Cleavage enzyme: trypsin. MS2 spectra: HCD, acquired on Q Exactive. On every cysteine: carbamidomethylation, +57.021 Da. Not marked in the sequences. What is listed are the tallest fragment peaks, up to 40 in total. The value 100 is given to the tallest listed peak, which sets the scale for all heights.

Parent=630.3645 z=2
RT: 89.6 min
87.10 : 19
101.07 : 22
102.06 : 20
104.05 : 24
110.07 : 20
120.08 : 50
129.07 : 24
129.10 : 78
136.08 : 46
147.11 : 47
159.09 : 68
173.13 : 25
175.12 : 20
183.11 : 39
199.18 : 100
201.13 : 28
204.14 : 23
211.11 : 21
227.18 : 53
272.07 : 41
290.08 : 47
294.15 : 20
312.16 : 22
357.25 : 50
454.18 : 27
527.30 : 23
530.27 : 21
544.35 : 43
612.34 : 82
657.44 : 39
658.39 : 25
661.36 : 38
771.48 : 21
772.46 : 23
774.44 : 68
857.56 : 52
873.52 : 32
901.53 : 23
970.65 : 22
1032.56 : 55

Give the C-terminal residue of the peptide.
K, that is, lysine.

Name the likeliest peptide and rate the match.
ECISLIGLAVGK
ID confidence: very strong, 99%
Close rivals: -

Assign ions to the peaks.
147.11  y1
204.14  y2
544.35  y6
657.44  y7
857.56  y9
970.65  y10
290.08  b2
129.10  y1-H2O
272.07  b2-H2O
102.06  a1